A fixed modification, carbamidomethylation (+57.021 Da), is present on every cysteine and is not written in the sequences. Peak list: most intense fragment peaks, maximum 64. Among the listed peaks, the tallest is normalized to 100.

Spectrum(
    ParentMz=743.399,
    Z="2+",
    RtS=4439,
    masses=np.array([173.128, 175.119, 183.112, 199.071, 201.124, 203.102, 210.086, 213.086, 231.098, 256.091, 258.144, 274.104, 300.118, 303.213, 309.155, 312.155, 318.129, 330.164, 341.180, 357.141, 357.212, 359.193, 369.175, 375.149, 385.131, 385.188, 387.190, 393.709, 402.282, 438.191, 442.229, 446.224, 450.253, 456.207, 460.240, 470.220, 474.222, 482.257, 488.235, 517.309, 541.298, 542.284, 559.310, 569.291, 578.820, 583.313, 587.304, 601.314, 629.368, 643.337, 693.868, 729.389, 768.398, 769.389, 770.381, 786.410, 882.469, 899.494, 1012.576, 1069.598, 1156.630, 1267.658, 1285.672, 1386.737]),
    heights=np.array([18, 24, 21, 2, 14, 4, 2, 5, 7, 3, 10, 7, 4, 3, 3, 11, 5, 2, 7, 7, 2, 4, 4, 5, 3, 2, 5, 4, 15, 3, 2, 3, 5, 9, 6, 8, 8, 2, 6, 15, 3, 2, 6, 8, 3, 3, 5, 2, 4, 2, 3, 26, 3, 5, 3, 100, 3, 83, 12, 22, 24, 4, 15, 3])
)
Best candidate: VTESGILGPDDVKR
Probability: 0.99
Not ruled out: nothing close
Calculated mass: 1484.7835 Da; Matched intensity: 86%; Bond coverage: 12 of 13; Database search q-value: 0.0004; Order not fixed by the main ion series: P9-D10
Fragment annotation:
* 175.12 = y1+
* 303.21 = y2+
* 402.28 = y3+
* 517.31 = y4+
* 729.39 = y6+
* 786.41 = y7+
* 393.71 = y7++
* 899.49 = y8+
* 450.25 = y8++
* 1012.58 = y9+
* 1069.60 = y10+
* 1156.63 = y11+
* 578.82 = y11++
* 1285.67 = y12+
* 643.34 = y12++
* 693.87 = y13++
* 201.12 = b2+
* 330.16 = b3+
* 474.22 = b5+
* 587.30 = b6+
* 768.40 = y7-H2O+
* 769.39 = y7-NH3+
* 882.47 = y8-NH3+
* 1267.66 = y12-H2O+
* 183.11 = b2-H2O+
* 312.16 = b3-H2O+
* 456.21 = b5-H2O+
* 569.29 = b6-H2O+
* 173.13 = a2+
* 446.22 = a5+
* 559.31 = a6+
* 203.10 = internal-TE-CO
* 213.09 = internal-PD
* 231.10 = internal-TE
* 256.09 = internal-ESG-H2O
* 258.14 = internal-SGI
* 274.10 = internal-ESG
* 300.12 = internal-TES-H2O
* 318.13 = internal-TES
* 375.15 = internal-TESG
* 387.19 = internal-ESGI

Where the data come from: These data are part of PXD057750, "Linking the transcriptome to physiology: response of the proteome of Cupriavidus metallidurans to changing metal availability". The sample was taken from Cupriavidus metallidurans CH34. Digestion protease: trypsin. Mass spectrometer Orbitrap Exploris 480, fragmentation HCD.